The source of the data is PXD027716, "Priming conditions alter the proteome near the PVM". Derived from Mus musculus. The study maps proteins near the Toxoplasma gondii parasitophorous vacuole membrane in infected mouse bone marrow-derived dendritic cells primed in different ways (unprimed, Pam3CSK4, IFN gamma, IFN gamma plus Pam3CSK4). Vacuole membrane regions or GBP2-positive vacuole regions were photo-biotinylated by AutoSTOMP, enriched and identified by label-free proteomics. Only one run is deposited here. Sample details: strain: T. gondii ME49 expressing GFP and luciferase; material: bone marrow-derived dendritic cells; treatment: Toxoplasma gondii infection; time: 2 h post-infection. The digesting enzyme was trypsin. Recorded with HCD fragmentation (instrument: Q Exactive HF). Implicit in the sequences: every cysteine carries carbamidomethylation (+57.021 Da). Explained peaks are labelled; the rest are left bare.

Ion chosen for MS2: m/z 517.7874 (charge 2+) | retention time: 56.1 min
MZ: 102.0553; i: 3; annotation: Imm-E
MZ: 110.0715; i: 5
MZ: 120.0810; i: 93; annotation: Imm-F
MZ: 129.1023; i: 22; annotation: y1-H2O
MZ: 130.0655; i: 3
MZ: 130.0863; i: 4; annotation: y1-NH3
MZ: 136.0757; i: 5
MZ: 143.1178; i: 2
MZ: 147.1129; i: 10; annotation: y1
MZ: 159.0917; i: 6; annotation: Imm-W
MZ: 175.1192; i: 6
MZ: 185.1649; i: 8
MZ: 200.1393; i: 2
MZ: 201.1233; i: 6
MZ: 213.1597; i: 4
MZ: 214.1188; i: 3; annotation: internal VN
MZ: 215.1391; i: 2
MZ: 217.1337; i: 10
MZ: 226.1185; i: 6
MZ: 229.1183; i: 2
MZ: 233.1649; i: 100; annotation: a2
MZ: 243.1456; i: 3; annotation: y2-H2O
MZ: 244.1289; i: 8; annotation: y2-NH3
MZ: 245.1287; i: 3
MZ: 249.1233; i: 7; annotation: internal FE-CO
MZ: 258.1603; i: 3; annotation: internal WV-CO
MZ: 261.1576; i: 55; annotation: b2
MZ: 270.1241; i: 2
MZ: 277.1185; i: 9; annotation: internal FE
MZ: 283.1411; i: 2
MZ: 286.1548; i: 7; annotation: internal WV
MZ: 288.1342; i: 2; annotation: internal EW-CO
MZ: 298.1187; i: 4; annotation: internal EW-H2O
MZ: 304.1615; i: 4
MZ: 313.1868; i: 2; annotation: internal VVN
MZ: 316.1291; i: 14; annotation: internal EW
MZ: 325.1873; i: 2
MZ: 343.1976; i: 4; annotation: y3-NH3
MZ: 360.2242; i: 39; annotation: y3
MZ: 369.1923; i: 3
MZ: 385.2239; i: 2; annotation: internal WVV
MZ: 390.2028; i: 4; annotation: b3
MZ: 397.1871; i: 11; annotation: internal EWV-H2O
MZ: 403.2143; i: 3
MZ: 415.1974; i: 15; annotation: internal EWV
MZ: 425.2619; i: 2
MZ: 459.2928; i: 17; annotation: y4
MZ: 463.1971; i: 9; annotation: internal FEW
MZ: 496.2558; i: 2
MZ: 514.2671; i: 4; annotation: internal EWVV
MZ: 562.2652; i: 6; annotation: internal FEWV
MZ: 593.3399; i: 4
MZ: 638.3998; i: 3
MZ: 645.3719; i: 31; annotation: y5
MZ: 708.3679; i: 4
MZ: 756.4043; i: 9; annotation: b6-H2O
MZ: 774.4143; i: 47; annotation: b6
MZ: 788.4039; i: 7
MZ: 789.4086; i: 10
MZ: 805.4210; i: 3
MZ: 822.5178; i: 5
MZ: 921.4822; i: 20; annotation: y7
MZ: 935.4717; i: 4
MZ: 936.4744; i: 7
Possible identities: {"LFEWVVNK": 0.99}
Modified residues: none | Molecular formula: C51H75N11O12 | Precursor error: +0.6 ppm | Matched intensity: 81% | Backbone bonds with an ion: 7 of 7 | Protein match: Unconventional myosin-Ig (Myo1g, Q5SUA5) | Location: 369-376 | Taxon: Mus musculus | Neutral mass: 1033.560 Da | Residues whose order the peaks leave open: none